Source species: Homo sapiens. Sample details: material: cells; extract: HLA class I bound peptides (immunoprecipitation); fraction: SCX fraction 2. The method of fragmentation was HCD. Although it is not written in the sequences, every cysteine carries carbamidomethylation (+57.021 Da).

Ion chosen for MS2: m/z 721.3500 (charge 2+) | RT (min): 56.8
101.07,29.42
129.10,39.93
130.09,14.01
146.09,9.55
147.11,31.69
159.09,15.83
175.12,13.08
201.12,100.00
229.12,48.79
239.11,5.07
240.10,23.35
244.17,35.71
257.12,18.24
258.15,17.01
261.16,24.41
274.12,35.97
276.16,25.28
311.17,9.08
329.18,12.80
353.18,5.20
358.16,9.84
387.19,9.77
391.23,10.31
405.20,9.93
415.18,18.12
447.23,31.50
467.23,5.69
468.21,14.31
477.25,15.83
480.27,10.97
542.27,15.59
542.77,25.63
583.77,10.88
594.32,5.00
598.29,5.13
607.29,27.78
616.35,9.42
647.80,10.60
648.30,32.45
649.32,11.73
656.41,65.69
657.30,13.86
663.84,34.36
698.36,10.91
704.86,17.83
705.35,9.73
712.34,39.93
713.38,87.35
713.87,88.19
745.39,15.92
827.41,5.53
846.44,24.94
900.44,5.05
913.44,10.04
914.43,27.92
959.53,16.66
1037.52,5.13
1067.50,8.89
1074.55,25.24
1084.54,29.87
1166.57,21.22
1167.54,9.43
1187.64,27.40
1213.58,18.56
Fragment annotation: 129.10: y1-H2O, 130.09: y1-NH3, 147.11: y1, 201.12: a2, 229.12: b2, 258.15: y2-H2O, 276.16: y2, 358.16: b3, 387.19: y3-H2O, 405.20: y3, 415.18: b4, 542.77: y9++, 583.77: b10++, 598.29: y10-H2O++, 607.29: y10++, 648.30: b11++, 663.84: y11++, 698.36: y5, 712.34: precursor-H2O++, 827.41: y6, 900.44: b8, 914.43: y7, 1067.50: y9-NH3, 1084.54: y9, 1213.58: y10
Candidates, best first:
1. DLEGLSQ(+0.98)RHEEK (99%)
PTMs: deamidation on Q7
Theoretical neutral mass: 1440.6845 Da
Mass error: +0.7 ppm
Cleavages seen: 11 of 11
Source protein: Myosin-9 (MYH9, P35579)
Residues: 1393-1404
Protein's organism: Homo sapiens
Observed mass: 1440.685 Da
Residues the ladder does not order: none